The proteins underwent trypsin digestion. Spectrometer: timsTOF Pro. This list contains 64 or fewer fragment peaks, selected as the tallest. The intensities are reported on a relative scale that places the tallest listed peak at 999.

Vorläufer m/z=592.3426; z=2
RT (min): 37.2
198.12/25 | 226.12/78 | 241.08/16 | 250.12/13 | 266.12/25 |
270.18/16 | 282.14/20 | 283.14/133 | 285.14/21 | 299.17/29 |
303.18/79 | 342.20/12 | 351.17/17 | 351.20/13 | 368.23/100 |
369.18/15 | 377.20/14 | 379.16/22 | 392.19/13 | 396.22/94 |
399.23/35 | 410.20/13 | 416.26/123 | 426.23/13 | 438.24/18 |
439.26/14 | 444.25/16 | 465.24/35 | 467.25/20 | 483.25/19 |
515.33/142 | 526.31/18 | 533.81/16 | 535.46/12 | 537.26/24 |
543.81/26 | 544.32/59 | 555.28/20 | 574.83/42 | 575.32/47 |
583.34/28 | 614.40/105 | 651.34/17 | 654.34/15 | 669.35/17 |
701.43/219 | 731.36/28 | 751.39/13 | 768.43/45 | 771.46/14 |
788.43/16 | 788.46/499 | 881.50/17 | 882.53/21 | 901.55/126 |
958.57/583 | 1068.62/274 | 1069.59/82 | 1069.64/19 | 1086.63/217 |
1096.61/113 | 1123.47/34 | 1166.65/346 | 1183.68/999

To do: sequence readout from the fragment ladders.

Charge 2+ and m/z 592.3426 put the neutral mass of the precursor at 1182.671 Da.

For the y series, read from the C-terminus and start from water plus a proton (19.018):
y 303.18: +284.16 = possibly Q + R (order not shown)
y 416.26: +113.08 = L/I
y 515.33: +99.07 = V
y 614.40: +99.07 = V
y 701.43: +87.03 = S
y 788.46: +87.03 = S
y 901.55: +113.09 = L/I
y 958.57: +57.02 = G
y 1086.63: +128.06 = Q
Between the last y ion and the whole peptide (MH+): 97.05 = P

From a start of one proton (1.007), the b ions read from the N-terminal end:
b2 226.12: +225.11 = possibly P + Q (order not shown)
b3 283.14: +57.02 = G
b4 396.22: +113.08 = L/I
b5 483.25: +87.03 = S
b7 669.35: +186.10 = possibly S + V (order not shown)
b8 768.43: +99.08 = V
b9 881.50: +113.07 = L/I
What remains between the final b ion and the whole peptide (MH+, less water)? 284.17 = possibly Q + R (order not shown)

Partial sequence: PQGLSSVVL[284.16 Da]. Leu and Ile weigh the same, so both are written L.

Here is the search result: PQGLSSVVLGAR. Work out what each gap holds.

284.16 = GAR (calculated 284.160)
The whole peptide comes to 1182.672 Da, against 1182.671 measured.

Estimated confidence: 0.99
Fragment ions:
198.12 a2
226.12 b2
270.18 int. VLG
283.14 b3
299.17 int. QGL
303.18 y3
368.23 a4
396.22 b4
399.23 y4-NH3
416.26 y4
465.24 b5-H2O
483.25 b5
515.33 y5
543.81 y11++
583.34 precursor-H2O++
614.40 y6
651.34 b7-H2O
669.35 b7
701.43 y7
751.39 b8-NH3
768.43 b8
788.46 y8
881.50 b9
901.55 y9
958.57 y10
1068.62 y11-H2O
1069.59 y11-NH3
1086.63 y11
1183.68 precursor